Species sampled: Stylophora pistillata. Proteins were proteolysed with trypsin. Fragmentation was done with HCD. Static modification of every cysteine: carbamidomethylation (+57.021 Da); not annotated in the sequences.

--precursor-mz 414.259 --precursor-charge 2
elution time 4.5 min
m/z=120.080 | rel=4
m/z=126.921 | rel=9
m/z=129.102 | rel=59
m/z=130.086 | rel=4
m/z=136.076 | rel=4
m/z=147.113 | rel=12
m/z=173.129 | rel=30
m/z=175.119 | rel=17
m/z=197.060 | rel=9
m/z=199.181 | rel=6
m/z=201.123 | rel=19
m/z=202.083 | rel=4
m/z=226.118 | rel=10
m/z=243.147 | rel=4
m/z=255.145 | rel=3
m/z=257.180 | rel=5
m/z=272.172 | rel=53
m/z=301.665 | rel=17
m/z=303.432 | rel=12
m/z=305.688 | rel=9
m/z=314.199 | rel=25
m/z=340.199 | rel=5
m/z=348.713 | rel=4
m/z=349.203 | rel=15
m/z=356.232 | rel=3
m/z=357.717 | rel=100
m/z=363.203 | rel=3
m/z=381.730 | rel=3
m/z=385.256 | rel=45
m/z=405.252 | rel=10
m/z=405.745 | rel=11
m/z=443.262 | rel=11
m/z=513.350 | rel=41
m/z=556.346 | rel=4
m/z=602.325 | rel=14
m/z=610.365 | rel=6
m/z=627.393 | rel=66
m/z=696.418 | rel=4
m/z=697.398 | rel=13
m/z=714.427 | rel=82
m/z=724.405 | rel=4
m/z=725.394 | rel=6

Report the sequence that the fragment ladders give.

The precursor ion at m/z 414.259 carries charge 2+, so its neutral mass is 826.503 Da.

From a start of water plus a proton (19.018), the y ions read from the C-terminal end:
y1 175.119: +156.101 = R
y2 272.172: +97.053 = P
y3 385.256: +113.084 = L/I
y4 513.350: +128.094 = K
y5 627.393: +114.043 = N
y6 714.427: +87.034 = S
Remaining mass between the last y ion and MH+: 113.08 = L/I

b ions, from the N-terminus, starting at a proton (1.007):
b2 201.123: +200.116 = a gap that fits L/I + S, or T + V (order open)
b4 443.262: +242.139 = a gap that fits E + L/I, or K + N (order open)
b5 556.346: +113.084 = L/I
From the last b ion up to MH+ less water: 253.15 = a gap that fits P + R (order open)

The matched sequence, ISNKIPR, has a theoretical mass of 826.502 Da. The steps do not tell L from I, so the letters chosen there are not shown by the ladders.

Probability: 99%
Interpreted peaks: 173.13 = a2, 175.12 = y1, 201.12 = b2, 202.08 = int. SN, 243.15 = int. NK, 255.15 = y2-NH3, 257.18 = y4++, 272.17 = y2, 305.69 = y5-NH3++, 314.20 = y5++, 348.71 = y6-H2O++, 349.20 = y6-NH3++, 356.23 = int. NKI, 357.72 = y6++, 385.26 = y3, 405.25 = prec-H2O++, 405.75 = prec-NH3++, 443.26 = b4, 513.35 = y4, 556.35 = b5, 610.37 = y5-NH3, 627.39 = y5, 696.42 = y6-H2O, 697.40 = y6-NH3, 714.43 = y6